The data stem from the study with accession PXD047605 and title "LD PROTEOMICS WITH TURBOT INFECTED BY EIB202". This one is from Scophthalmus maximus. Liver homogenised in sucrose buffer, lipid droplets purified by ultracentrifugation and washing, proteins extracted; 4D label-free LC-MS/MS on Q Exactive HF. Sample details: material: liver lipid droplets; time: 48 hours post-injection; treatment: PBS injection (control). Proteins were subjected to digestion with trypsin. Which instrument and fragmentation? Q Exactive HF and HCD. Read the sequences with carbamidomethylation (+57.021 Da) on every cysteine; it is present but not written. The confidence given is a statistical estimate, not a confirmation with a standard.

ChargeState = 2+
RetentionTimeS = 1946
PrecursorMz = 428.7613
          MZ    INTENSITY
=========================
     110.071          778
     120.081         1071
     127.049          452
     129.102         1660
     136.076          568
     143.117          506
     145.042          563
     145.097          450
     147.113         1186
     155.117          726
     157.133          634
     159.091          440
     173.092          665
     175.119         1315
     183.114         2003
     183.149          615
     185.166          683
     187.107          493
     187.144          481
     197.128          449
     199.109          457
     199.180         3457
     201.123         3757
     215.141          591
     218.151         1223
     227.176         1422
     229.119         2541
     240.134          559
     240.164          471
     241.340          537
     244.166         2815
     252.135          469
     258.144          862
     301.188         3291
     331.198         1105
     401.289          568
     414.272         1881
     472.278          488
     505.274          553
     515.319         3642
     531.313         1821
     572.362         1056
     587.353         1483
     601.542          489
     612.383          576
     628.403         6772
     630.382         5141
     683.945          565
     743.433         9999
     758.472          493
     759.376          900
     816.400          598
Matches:
  LDITIGPK	99%
Elemental formula: C39H69N9O12 | Precursor mass error: +1.7 ppm | Source protein: AP-3 complex subunit mu-1 (AP3M1, A0A8D2ZVY3) | Taxon: Scophthalmus maximus | Order taken from the database: none
Fragment annotation: 129.102 is y1-H2O+, 147.113 is y1+, 187.144 is internal IT-CO, 197.128 is internal IT-H2O, 201.123 is a2+, 215.141 is internal IT, 229.119 is b2+, 244.166 is y2+, 301.188 is y3+, 414.272 is y4+, 515.319 is y5+, 628.403 is y6+, 743.433 is y7+